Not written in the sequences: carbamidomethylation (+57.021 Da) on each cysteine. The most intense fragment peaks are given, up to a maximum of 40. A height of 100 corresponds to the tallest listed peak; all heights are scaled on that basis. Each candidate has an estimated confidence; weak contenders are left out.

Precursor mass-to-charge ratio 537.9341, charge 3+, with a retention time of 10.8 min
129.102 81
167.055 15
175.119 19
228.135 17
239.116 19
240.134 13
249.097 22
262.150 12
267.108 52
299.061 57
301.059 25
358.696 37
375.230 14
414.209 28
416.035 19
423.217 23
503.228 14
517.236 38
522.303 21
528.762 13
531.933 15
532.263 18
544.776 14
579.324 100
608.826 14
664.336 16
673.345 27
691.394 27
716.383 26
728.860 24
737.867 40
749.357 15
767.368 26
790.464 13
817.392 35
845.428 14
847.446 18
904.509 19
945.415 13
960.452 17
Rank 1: HEEKKDEHGFISR [high]
Elemental formula: C69H106N22O23; Calculated mass: 1610.7801 Da; Intensity explained: 63%; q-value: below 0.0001; Protein's organism: Nasonia vitripennis; Order taken from the database: none
Identified fragments:
129.102 81 ?
167.055 15 ?
175.119 19 y1
228.135 17 ?
239.116 19 a2
240.134 13 ?
249.097 22 b2-H2O
262.150 12 y2
267.108 52 b2
299.061 57 ?
301.059 25 ?
358.696 37 y6^2
375.230 14 y3
414.209 28 y7-H2O^2
416.035 19 ?
423.217 23 y7^2
503.228 14 ?
517.236 38 b8^2
522.303 21 y4
528.762 13 ?
531.933 15 precursor-H2O^3
532.263 18 precursor-NH3^3
544.776 14 y9^2
579.324 100 y5
608.826 14 y10^2
664.336 16 y11-H2O^2
673.345 27 y11^2
691.394 27 ?
716.383 26 y6
728.860 24 y12-H2O^2
737.867 40 y12^2
749.357 15 b6-H2O
767.368 26 b6
790.464 13 ?
817.392 35 ?
845.428 14 y7
847.446 18 ?
904.509 19 ?
945.415 13 ?
960.452 17 y8

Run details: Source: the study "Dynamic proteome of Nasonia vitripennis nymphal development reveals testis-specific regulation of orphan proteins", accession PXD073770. Sample from Nasonia vitripennis. The proteins were cleaved with trypsin. Recorded on Q Exactive HF.